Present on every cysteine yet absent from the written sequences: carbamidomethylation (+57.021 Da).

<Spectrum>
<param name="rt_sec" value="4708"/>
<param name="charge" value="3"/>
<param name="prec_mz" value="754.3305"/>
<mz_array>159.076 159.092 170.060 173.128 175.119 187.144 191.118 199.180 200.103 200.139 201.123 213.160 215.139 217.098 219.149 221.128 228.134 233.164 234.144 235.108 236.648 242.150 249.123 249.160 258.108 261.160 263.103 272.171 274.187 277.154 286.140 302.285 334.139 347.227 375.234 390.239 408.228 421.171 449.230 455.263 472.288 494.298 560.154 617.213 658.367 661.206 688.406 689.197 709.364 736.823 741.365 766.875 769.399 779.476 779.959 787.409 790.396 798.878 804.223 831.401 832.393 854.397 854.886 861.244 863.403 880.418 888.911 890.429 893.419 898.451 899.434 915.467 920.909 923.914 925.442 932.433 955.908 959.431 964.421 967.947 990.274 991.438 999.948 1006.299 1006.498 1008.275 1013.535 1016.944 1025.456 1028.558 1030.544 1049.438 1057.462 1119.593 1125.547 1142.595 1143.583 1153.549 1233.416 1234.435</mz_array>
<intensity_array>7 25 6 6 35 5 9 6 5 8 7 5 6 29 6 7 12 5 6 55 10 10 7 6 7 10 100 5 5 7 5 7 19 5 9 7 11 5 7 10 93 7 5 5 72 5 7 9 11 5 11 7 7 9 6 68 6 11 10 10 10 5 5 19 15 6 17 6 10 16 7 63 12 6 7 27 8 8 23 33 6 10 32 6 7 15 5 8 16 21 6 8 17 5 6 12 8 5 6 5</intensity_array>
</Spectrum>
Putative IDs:
* FDASDEDGM[Oxidation]INLQEWPTVR plus a sodium ion in place of a proton (+21.982 Da), site not determined, strong
Protein's organism: Ectocarpus siliculosus
Marked peaks:
175.119,y1
274.187,y2
375.234,y3
472.288,y4
236.648,y4^2+
658.367,y5
787.409,y6
915.467,y7
1028.558,y8
1142.595,y9
798.878,y13^2+
863.403,y14^2+
920.909,y15^2+
964.421,y16^2+
999.948,y17^2+
1057.462,y18^2+
263.103,b2
334.139,b3
421.171,b4
1006.299,b9
455.263,y4-NH3
228.134,y4-NH3^2+
769.399,y6-H2O
898.451,y7-NH3
449.230,y7-H2O^2+
766.875,y13-CH4SO^2+
831.401,y14-CH4SO^2+
854.397,y14-H2O^2+
854.886,y14-NH3^2+
888.911,y15-CH4SO^2+
932.433,y16-CH4SO^2+
955.908,y16-NH3^2+
967.947,y17-CH4SO^2+
991.438,y17-NH3^2+
1025.456,y18-CH4SO^2+
235.108,a2
159.076,internal AS
173.128,internal TV-CO
201.123,internal TV
242.150,internal LQ
258.108,internal QE
159.092,Imm-W

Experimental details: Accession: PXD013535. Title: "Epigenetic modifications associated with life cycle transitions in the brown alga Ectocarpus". The sample originates from Ectocarpus siliculosus. Experimental condition: strain: Ec32; material: histones from isolated nuclei; extract: acid-extracted histones, SDS-PAGE gel band, protease digest. The proteins were cleaved with trypsin. Run on Q Exactive HF-X, fragmented with HCD.